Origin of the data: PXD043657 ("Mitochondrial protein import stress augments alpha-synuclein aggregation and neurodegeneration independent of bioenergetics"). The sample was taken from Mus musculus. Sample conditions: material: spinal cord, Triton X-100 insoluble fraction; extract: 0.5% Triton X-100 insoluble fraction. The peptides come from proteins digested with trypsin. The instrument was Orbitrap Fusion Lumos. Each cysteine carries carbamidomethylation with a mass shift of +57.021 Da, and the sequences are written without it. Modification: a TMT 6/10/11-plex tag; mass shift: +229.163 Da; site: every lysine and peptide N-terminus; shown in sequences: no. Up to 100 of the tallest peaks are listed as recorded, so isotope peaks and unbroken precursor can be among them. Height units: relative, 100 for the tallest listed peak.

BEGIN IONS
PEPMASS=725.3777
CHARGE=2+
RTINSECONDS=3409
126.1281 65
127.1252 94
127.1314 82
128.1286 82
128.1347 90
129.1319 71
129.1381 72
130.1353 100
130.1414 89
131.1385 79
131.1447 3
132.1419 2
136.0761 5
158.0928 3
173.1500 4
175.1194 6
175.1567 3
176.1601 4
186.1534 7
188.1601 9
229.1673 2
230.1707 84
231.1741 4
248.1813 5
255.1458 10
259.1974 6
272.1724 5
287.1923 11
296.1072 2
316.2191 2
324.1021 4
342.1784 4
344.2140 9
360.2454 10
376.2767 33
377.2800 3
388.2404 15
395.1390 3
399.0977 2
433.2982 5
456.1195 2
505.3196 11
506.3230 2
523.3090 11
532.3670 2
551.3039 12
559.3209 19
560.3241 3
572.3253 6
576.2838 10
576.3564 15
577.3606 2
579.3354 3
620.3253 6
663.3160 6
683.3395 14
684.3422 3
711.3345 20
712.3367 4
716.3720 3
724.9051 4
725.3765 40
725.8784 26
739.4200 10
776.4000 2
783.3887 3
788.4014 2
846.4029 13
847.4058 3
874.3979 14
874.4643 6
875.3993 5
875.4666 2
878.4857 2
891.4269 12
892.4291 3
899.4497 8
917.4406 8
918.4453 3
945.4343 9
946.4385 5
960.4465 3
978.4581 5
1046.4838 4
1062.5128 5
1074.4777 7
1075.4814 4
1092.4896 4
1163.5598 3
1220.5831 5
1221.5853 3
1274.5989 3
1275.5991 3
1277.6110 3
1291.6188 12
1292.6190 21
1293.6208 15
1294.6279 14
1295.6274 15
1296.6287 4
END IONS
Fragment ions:
- 175.1194: y1 +R
- 272.1724: y2 +P
- 559.3209: y5 +SLS
- 874.4643: y8 +SLD
- 1163.5598: y11 +SSD
- 287.1923: b1 +G
- 576.2838: b4 +SSD
- 663.3160: b5 +S
- 776.4000: b6 +L
- 891.4269: b7 +D
- 978.4581: b8 +S
- 158.0928: y1-NH3
- 255.1458: y2-NH3
- 342.1784: y3-NH3
- 960.4465: b8-H2O
- 259.1974: a1
- 716.3720: prec-H2O²⁺
- 725.3765: prec²⁺
- 230.1707: tag ion
- 126.1281: reporter ion
- 127.1252: reporter ion
- 127.1314: reporter ion
- 128.1286: reporter ion
- 128.1347: reporter ion
- 129.1319: reporter ion
- 129.1381: reporter ion
- 130.1353: reporter ion
- 130.1414: reporter ion
- 131.1385: reporter ion
- 131.1447: reporter ion
- 132.1419: reporter ion iso1
- 231.1741: tag ion iso1
- 560.3241: y5 iso1
- 725.8784: prec²⁺ iso1
- 875.4666: y8 iso1
- 892.4291: b7 iso1
Best match: GSSDSLDSLSPR - secure, 99%
Modified residues: only the fixed ones
Chemical formula: C56[13C]4H101N16[15N]O24
Precursor mass error: +6.8 ppm
Source protein: Neurabin-1 (Ppp1r9a, H3BJD6)
Protein's organism: Mus musculus